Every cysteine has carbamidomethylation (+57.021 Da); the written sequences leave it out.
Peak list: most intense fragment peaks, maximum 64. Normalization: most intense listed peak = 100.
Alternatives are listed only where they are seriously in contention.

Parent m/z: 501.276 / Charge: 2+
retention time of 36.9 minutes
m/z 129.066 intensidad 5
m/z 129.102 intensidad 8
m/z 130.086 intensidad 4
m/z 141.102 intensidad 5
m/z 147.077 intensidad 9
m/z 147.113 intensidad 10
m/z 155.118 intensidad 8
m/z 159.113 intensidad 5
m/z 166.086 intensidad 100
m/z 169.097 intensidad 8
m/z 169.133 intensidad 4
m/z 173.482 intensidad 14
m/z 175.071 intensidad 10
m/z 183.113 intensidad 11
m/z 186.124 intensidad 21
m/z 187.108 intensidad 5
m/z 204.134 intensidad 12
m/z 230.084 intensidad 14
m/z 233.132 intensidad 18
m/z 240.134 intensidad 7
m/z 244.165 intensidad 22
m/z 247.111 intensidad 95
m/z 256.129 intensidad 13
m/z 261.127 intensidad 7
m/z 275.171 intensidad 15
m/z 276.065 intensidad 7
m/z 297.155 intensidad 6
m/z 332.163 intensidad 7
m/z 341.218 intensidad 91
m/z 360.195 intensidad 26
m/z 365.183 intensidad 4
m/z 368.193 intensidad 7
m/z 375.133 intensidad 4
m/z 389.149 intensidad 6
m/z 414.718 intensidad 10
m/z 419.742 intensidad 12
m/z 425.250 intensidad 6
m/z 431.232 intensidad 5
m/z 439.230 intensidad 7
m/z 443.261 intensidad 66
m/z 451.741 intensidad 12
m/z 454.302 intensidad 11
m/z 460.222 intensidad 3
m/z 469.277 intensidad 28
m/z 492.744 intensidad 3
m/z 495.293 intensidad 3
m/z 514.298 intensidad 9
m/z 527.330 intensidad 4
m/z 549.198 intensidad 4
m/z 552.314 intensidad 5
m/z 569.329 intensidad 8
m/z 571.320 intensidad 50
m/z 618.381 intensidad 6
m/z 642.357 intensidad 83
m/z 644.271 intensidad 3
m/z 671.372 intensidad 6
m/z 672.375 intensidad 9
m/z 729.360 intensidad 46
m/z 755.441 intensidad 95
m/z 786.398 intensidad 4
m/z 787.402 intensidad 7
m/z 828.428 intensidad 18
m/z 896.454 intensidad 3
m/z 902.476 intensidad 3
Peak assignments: y1 at 147.113; y2 at 204.134; y3 at 275.171; y5 at 443.261; y6 at 514.298; y7 at 571.320; y8 at 642.357; y9 at 755.441; y10 at 902.476; y10++ at 451.741; b2 at 247.111; b3 at 360.195; b4 at 431.232; y1-H2O at 129.102; y1-NH3 at 130.086; y2-H2O at 186.124; y2-NH3 at 187.108; y10-CH4SO++ at 419.742; b2-CH4SO at 183.113; b6-CH4SO at 495.293; precursor-CH4SO++ at 469.277; internal AG at 129.066; internal AP-CO at 141.102; internal AP at 169.097; internal M[Oxidation]I-CO at 233.132; internal APA at 240.134; internal M[Oxidation]I at 261.127; internal AGAP at 297.155; internal M[Oxidation]IA at 332.163
Top candidate: VM[Oxidation]IAGAPAAGK (confident)
Calculated mass: 1000.5376 Da; Intensity explained: 57%; Backbone bonds with an ion: 9 of 10; Residues the ladder does not order: P7-A8
Another precursor seems to contribute: SSVCDIPPK/2 at m/z 501.75, with b2 at 175.071; y2 at 244.165; y3 at 341.218; y4 at 454.302; b5 at 549.198; y5 at 569.329; y6 at 729.360; y7 at 828.428

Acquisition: The material is from Chlamydomonas reinhardtii. The sample: material: soluble secretome of mating gametes; extract: SDS-PAGE gel slice, tryptic digest. For digestion, trypsin was used. Fragmentation: HCD; instrument: Orbitrap Fusion.